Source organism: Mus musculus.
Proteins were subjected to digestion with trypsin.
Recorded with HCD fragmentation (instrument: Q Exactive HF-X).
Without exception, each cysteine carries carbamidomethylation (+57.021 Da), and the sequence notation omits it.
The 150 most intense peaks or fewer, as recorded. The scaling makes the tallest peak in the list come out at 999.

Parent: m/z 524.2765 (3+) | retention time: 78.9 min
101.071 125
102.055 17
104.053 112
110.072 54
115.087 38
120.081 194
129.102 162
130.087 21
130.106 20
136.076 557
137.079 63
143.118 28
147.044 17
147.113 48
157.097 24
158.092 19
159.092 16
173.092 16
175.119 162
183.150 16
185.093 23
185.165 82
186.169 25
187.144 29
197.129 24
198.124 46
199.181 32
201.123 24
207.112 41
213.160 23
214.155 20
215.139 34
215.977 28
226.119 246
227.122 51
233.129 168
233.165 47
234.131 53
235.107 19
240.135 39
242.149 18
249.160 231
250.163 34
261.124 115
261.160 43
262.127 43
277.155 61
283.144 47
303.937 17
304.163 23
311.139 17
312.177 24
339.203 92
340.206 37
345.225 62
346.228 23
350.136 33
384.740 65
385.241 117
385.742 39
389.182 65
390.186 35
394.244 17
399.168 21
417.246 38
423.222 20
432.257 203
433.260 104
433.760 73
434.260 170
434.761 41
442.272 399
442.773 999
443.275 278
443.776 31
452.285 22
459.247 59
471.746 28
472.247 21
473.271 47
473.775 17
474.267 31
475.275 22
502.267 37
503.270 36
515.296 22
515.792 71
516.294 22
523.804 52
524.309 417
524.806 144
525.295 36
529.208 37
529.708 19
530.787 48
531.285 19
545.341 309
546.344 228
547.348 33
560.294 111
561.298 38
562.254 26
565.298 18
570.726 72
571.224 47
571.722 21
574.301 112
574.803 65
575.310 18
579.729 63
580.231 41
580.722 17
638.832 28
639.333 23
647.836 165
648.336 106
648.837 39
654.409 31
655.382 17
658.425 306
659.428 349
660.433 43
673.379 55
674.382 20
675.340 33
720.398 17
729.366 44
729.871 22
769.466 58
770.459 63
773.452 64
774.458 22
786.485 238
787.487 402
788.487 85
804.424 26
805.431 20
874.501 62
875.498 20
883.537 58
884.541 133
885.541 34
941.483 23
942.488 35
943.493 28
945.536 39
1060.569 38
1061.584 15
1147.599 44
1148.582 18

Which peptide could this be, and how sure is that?
LYFSDATLDKIER (95%)

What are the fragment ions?
175.119 (y1) | 304.163 (y2) | 417.246 (y3) | 545.341 (y4) | 773.452 (y6) | 874.501 (y7) | 945.536 (y8) | 473.271 (y8++) | 1060.569 (y9) | 530.787 (y9++) | 1147.599 (y10) | 574.301 (y10++) | 647.836 (y11++) | 729.366 (y12++) | 277.155 (b2) | 158.092 (y1-NH3) | 565.298 (y10-H2O++) | 638.832 (y11-H2O++) | 249.160 (a2) | 350.136 (int FSD) | 102.055 (Imm-E) | 120.081 (Imm-F) | 136.076 (Imm-Y) | 137.079 (Imm-Y M+1) | 250.163 (a2 M+1) | 473.775 (y8++ M+1) | 531.285 (y9++ M+1) | 546.344 (y4 M+1) | 547.348 (y4 M+2) | 574.803 (y10++ M+1) | 575.310 (y10++ M+2) | 639.333 (y11-H2O++ M+1) | 648.336 (y11++ M+1) | 648.837 (y11++ M+2) | 729.871 (y12++ M+1) | 774.458 (y6 M+1) | 875.498 (y7 M+1)
Further peaks fit a co-eluting peptide: YPQLLSGIR, 2+, precursor 523.80. Ions: 261.124 (b2) | 345.225 (y3) | 389.182 (b3) | 432.257 (y4) | 502.267 (b4) | 658.425 (y6) | 786.485 (y7) | 883.537 (y8)